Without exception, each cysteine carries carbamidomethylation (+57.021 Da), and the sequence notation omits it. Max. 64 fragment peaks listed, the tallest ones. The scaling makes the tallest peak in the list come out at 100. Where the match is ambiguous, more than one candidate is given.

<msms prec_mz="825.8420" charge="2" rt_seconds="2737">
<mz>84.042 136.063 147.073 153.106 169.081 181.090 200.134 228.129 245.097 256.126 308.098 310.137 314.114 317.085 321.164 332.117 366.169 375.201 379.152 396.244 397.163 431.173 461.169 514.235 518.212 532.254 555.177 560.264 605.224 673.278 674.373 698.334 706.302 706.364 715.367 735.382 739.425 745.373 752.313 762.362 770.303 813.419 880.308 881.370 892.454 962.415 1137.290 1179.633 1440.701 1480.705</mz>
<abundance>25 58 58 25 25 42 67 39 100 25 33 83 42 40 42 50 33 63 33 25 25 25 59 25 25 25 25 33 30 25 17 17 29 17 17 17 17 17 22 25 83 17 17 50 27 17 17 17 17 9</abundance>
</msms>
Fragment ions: 147.073 is y1 +Q | 310.137 is y2 +Y | 770.303 is y6 | 228.129 is b2 +NL | 375.201 is b3 +F | 881.370 is b7 | 706.302 is y6-CH4SO | 752.313 is y6-H2O | 518.212 is b4-NH3 | 605.224 is b5-NH3 | 200.134 is a2 | 461.169 is internal PM[+15.9949]SE | 84.042 is E-H2O immonium
Ranking:
  NLFCSCVPM[+15.9949]SEYQ, probability 0.90
Elemental formula: C69H103N17O24S3; Calculated mass: 1649.6524 Da; Precursor error: +10.3 ppm; Share of listed intensity explained: 38%; Backbone bonds with an ion: 5 of 12; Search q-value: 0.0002

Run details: The digestion used trypsin.